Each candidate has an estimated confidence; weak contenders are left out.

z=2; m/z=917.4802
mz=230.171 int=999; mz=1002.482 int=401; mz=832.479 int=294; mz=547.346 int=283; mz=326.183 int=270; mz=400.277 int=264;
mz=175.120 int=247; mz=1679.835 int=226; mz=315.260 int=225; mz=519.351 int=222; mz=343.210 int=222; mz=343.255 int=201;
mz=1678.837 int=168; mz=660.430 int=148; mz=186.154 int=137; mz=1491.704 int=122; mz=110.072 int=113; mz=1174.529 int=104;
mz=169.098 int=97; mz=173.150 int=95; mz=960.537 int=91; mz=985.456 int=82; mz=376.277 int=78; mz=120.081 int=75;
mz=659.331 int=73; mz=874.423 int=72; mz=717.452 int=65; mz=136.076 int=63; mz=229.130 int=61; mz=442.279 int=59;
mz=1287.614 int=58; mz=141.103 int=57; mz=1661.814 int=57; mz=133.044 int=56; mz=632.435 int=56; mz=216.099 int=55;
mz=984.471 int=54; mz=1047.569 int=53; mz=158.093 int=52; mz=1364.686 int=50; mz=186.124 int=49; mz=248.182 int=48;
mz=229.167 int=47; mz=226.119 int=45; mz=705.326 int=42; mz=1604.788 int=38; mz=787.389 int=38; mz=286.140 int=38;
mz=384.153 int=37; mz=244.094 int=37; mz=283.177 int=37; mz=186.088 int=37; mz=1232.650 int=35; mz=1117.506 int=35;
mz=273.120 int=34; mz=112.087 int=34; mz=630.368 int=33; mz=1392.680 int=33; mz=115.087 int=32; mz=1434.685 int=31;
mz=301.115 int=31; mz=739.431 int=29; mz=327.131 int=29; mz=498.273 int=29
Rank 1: (+229.16)-LGFLGN(+0.98)QSQGC(+57.02)VPAR [0.99]
Modifications: a TMT 6/10/11-plex tag on the N-terminus, deamidation on N6 and carbamidomethylation on C11
Calculated monoisotopic mass: 1832.9406 Da
Precursor error: +2.9 ppm
Protein match: Thrombospondin-3 (Thbs3, Q05895)
Organism: Mus musculus
Observed mass: 1832.946 Da
Ion assignments:
112.087: R-NH3 immonium
120.081: F immonium
133.044: C(cam) immonium
141.103: int PA-CO
158.093: y1-NH3
169.098: int PA
175.120: y1
186.088: int QG
216.099: int QS
229.130: y2-NH3
230.171: tag ion
244.094: int N(+0.98)Q
273.120: int SQG
286.140: int LGN(+0.98)
301.115: int GN(+0.98)Q
315.260: a1
326.183: y3-NH3
343.210: y3
343.255: b1
400.277: b2
442.279: y4
519.351: a3
547.346: b3
632.435: a4
659.331: y6
660.430: b4
717.452: b5
787.389: y7
832.479: b6
874.423: y8
960.537: b7
984.471: y9-H2O
985.456: y9-NH3
1002.482: y9
1047.569: b8
1117.506: y10
1174.529: y11
1232.650: b10
1287.614: y12
1364.686: a11
1392.680: b11
1434.685: y13

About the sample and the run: The sample is from Mus musculus. Recorded for this sample: strain: C57BL/6J; material: pancreatic islets.